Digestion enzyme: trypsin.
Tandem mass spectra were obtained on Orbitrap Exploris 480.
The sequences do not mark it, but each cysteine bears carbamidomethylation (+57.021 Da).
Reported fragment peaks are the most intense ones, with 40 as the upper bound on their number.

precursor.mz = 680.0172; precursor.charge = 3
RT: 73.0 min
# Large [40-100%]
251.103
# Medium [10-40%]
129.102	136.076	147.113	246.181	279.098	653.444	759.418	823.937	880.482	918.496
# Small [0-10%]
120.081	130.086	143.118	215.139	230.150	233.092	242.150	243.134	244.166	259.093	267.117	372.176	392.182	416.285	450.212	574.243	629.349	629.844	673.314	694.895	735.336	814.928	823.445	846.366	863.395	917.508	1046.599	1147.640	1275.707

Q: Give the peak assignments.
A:
- y1, 147.113
- y2, 246.181
- y4, 416.285
- y8, 918.496
- y9, 1046.599
- y10, 1147.640
- y11, 1275.707
- y12^2+, 694.895
- y13^2+, 759.418
- y14^2+, 823.937
- y15^2+, 880.482
- b2, 279.098
- b3, 392.182
- y1-18, 129.102
- y1-17, 130.086
- y11-18^2+, 629.349
- y11-17^2+, 629.844
- y14-18^2+, 814.928
- a2, 251.103
- IE-28 internal, 215.139
- TK internal, 230.150
- LQ internal, 242.150
- IE internal, 243.134
- EE internal, 259.093
- IEE internal, 372.176
- imm F, 120.081
- imm Y, 136.076

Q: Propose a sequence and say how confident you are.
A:
  DYIEELQTKPEFQ(+0.98)AVVK | 95%

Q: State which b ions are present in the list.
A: b2 and b3.

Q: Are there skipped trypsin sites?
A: There are none.

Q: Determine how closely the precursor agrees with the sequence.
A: Calculated m/z: 680.0175; error: -0.4 ppm.

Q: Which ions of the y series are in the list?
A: y1, y2, y4, y8, y9, y10, y11, y12, y13, y14 and y15.